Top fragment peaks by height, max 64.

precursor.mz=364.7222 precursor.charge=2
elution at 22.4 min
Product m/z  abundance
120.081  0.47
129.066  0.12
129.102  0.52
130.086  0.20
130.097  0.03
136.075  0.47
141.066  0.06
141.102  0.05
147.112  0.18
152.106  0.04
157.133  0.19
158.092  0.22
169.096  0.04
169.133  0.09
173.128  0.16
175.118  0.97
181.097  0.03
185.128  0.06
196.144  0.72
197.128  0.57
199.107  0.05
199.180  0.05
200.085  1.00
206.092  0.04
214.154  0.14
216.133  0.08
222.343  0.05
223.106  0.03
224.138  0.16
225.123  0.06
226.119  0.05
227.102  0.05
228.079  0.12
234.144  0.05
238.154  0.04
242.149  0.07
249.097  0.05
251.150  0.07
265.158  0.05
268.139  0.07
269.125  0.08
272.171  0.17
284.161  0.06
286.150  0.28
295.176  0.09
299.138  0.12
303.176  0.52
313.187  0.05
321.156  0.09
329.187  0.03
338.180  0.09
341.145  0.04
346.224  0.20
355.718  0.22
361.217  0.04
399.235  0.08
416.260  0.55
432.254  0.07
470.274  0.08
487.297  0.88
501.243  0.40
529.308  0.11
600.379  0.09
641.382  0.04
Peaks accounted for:
* 175.12 = y1 +R
* 416.26 = y3 +QL
* 487.30 = y4 +A
* 600.38 = y5 +L
* 129.07 = b2 +GA
* 242.15 = b3 +L
* 313.19 = b4 +A
* 158.09 = y1-NH3
* 399.24 = y3-NH3
* 470.27 = y4-NH3
* 224.14 = b3-H2O
* 295.18 = b4-H2O
* 214.15 = a3
* 355.72 = p-H2O^2+
Possible peptides:
- GALAQLR | 70%
- GALALQR | 20%
These differ by one swap of neighbours.
Neutral mass: 727.430 Da

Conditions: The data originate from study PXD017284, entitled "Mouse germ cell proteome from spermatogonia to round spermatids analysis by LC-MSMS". The specimen is from Mus musculus. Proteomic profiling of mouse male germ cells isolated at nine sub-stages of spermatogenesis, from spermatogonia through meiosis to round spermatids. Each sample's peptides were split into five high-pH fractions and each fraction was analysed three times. The sample: material: male germ cells; fraction: fraction 3. Proteins were cut into peptides with trypsin. Fragmentation was carried out by HCD, with Q Exactive HF as the instrument.